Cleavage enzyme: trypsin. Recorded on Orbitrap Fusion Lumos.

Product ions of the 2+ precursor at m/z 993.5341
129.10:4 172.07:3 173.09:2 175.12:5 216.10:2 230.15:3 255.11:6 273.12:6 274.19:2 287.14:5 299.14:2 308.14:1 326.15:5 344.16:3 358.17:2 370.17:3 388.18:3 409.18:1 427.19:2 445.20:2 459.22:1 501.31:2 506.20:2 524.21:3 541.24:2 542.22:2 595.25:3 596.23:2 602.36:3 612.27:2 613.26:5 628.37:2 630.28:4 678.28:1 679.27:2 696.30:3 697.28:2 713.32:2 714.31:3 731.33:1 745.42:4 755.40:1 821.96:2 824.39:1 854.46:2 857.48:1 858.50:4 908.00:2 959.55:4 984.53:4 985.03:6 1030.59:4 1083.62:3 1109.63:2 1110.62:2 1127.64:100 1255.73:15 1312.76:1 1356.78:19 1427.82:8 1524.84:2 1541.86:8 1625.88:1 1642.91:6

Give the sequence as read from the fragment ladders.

Charge 2+ and m/z 993.5341 put the neutral mass of the precursor at 1985.054 Da.

y series read C-terminus first; origin at water plus a proton (19.018):
y1 175.12: +156.10 = R
y2 274.19: +99.07 = V
y? 501.31: +227.12 = maybe A + R, or L/I + N, or Q + V; order not shown
y? 602.36: +101.05 = T
y? 745.42: +143.06 = E(+14.02)
y? 858.50: +113.08 = L/I
y? 959.55: +101.05 = T
y? 1030.59: +71.04 = A
y? 1127.64: +97.05 = P
y? 1255.73: +128.09 = K
y? 1356.78: +101.05 = T
y? 1427.82: +71.04 = A
y? 1541.86: +114.04 = N
y? 1642.91: +101.05 = T
Intact peptide (MH+) less the final y ion: 343.15 = a stretch that the mass alone does not identify

b series, read from the N-terminus, starting from a proton (1.007):
b2 172.07: +171.06 = maybe G + N; order not shown
b3 273.12: +101.05 = T
b4 344.16: +71.04 = A
b5 445.20: +101.04 = T
b7 630.28: +185.08 = maybe A + N, or G + Q; order not shown
b8 731.33: +101.05 = T

These steps get as far as <gap 171.06>TATNATKPATLE[Methyl]T<gap 227.12>VR, leaving the gaps open. L stands for leucine or isoleucine, which have the same mass.

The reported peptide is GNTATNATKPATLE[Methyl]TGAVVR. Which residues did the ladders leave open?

- GN: calculated 171.064, observed 171.06
- GAV: calculated 227.127, observed 227.12
Calculated mass 1985.054 Da; observed 1985.054 Da.

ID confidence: 0.90
Fragment assignments:
  172.07 b2
  173.09 int(TA)
  175.12 y1
  216.10 int(NT)
  230.15 int(TK)
  255.11 b3-H2O
  273.12 b3
  274.19 y2
  287.14 int(NTA)
  326.15 b4-H2O
  344.16 b4
  358.17 int(ATNA)
  388.18 int(NTAT)
  427.19 b5-H2O
  445.20 b5
  501.31 y5
  541.24 b6-H2O
  542.22 b6-NH3
  602.36 y6
  612.27 b7-H2O
  613.26 b7-NH3
  628.37 y12 2+
  630.28 b7
  713.32 b8-H2O
  714.31 b8-NH3
  731.33 b8
  745.42 y7
  821.96 y16 2+
  857.48 y17 2+
  858.50 y8
  908.00 y18 2+
  959.55 y9
  984.53 precursor-H2O 2+
  985.03 precursor-NH3 2+
  1030.59 y10
  1109.63 y11-H2O
  1110.62 y11-NH3
  1127.64 y11
  1255.73 y12
  1356.78 y13
  1427.82 y14
  1524.84 y15-NH3
  1541.86 y15
  1625.88 y16-NH3
  1642.91 y16